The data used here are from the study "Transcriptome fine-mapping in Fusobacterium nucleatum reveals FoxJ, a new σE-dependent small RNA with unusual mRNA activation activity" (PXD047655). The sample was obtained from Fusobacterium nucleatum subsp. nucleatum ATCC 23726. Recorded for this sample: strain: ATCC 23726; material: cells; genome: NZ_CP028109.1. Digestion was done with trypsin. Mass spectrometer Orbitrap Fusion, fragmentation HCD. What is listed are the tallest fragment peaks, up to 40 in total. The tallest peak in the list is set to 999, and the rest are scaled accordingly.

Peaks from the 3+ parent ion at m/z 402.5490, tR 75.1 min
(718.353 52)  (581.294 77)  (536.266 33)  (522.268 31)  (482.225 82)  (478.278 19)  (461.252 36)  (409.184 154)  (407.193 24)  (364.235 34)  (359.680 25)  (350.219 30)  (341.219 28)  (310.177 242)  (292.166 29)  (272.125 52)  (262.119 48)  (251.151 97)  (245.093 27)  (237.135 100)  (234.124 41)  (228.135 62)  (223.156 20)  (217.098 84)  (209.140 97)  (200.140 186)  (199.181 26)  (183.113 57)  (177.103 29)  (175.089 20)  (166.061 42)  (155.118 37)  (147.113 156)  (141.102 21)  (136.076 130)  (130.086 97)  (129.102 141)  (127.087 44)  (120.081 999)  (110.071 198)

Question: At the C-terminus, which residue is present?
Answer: K (lysine).

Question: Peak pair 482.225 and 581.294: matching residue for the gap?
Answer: The observed gap, 99.069, agrees with the residue mass of valine (V), 99.068.

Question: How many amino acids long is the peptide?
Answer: 10 residues long.

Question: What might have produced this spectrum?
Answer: FNIIHVGDYK (99%)

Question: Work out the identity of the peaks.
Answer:
110.071	imm(H)
120.081	imm(F)
129.102	y1-H2O
130.086	y1-NH3
136.076	imm(Y)
147.113	y1
200.140	NI-CO internal
209.140	HV-CO internal
223.156	IH-CO internal
228.135	NI internal
234.124	a2
237.135	HV internal
245.093	b2-NH3
251.151	IH internal
262.119	b2
272.125	VGD internal
292.166	y2-H2O
310.177	y2
341.219	NII internal
350.219	IHV internal
359.680	y6^2
364.235	IIH internal
407.193	y3-H2O
409.184	HVGD internal
478.278	NIIH internal
482.225	y4
581.294	y5
718.353	y6